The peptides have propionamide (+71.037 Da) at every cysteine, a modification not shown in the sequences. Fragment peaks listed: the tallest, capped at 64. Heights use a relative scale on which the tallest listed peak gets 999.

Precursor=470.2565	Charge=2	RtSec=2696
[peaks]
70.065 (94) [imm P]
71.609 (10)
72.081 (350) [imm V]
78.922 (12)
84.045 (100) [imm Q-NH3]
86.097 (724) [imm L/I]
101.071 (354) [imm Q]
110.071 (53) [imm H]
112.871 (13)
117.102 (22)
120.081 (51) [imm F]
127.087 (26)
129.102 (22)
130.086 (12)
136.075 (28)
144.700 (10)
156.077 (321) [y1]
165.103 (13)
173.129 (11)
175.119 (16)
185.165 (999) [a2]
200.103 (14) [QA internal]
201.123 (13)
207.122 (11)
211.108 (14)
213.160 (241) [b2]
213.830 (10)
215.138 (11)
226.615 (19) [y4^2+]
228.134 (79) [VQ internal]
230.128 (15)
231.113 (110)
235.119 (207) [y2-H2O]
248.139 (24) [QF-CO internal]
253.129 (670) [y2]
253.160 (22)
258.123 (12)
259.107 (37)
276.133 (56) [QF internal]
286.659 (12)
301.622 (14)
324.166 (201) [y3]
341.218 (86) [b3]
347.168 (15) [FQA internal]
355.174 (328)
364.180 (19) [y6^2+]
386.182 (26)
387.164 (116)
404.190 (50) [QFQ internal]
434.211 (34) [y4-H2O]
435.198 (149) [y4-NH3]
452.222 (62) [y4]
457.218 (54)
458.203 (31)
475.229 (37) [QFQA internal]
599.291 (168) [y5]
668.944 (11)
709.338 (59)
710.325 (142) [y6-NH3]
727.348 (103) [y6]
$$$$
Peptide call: LVQFQAPH (confidence 99%)
PTMs: none
Chemical formula: C44H66N12O11
Calculated mass: 938.4974 Da
Precursor error: +1.1 ppm
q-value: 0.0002
Neutral mass: 938.498 Da
Stretches of unproven order: L1-V2

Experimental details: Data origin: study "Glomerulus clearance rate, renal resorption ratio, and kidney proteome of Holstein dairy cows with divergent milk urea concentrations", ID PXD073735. Species of origin: Bos taurus. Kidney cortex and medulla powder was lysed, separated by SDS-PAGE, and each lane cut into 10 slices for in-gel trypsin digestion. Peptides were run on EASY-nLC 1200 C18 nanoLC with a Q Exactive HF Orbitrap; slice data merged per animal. For digestion, trypsin was used. The spectra were recorded on Q Exactive HF.